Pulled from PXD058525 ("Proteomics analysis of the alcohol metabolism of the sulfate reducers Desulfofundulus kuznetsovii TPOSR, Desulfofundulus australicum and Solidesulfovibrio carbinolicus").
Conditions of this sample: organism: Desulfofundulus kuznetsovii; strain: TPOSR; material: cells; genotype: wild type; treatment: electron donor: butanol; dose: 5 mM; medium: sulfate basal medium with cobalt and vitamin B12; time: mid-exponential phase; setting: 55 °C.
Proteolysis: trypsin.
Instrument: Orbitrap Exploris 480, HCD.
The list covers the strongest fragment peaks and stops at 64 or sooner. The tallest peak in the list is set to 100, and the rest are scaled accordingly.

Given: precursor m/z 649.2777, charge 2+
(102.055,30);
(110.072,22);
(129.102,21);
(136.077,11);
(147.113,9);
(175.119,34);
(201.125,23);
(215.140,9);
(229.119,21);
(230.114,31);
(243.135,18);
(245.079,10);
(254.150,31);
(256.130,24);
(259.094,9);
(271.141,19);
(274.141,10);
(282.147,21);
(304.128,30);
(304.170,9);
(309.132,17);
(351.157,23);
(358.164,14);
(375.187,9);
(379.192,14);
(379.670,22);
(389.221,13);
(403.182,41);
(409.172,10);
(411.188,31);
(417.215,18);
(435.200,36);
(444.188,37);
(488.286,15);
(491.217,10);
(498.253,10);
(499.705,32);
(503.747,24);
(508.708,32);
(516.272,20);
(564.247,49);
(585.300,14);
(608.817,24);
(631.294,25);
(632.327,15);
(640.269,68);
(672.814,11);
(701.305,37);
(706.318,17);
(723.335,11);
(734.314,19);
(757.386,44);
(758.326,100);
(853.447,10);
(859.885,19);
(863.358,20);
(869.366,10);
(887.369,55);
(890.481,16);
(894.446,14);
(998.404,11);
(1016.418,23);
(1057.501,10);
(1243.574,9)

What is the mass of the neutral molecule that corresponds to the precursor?
Subtract 1.00728 from the m/z and multiply the result by 2: 1296.541 Da.

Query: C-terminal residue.
Residue: arginine (R).

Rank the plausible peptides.
[-17.0265]-QGIEEGHEMER - 99%

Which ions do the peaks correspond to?
ion	m/z
Imm-E	102.055
Imm-H	110.072
y1	175.119
internal IE-CO	215.140
internal IE	243.135
a3	254.150
internal EE	259.094
b3	282.147
y5 2+	351.157
y6 2+	379.670
b4	411.188
y3	435.200
y7 2+	444.188
y8-H2O 2+	499.705
y8 2+	508.708
y4	564.247
precursor-H2O 2+	640.269
y5	701.305
a7	706.318
b7	734.314
y6	758.326
b8	863.358
y7-H2O	869.366
y7	887.369
y8-H2O	998.404
y8	1016.418